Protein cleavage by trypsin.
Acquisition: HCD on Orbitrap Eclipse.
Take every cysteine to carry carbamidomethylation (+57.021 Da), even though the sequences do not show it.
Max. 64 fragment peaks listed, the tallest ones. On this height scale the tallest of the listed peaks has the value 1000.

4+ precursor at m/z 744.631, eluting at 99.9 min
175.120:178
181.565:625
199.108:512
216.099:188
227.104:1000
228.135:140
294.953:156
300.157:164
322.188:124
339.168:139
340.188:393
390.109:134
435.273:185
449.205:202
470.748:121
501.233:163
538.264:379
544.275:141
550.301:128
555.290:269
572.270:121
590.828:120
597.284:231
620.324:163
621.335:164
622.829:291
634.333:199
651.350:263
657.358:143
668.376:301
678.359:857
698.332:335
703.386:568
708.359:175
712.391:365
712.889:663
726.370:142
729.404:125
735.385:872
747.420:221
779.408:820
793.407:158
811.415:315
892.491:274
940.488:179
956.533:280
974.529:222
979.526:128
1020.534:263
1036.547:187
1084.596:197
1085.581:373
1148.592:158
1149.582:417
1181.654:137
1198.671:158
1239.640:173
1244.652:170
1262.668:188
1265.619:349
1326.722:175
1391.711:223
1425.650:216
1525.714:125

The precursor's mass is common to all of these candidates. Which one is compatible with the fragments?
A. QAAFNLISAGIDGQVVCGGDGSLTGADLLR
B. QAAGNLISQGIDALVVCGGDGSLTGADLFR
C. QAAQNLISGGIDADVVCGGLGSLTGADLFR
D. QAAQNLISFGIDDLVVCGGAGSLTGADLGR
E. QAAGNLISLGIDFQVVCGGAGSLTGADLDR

Choice B (QAAGNLISQGIDALVVCGGDGSLTGADLFR).

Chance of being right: 99%
Peaks accounted for: 678.359 [y6]; 779.408 [y7]; 538.264 [b6-NH3]; 1265.619 [y13]; 668.376 [b7]; 892.491 [y8]; 555.290 [b6]; 651.350 [b7-NH3]; 1425.650 [y14]; 1036.547 [y10]; 435.273 [y3]; 940.488 [b10]; 175.120 [y1]; 1239.640 [b13]; 621.335 [y5]; 300.157 [internal IDA]; 390.109 [internal CGGD]; 979.526 [y9]; 550.301 [y4]; 322.188 [y2]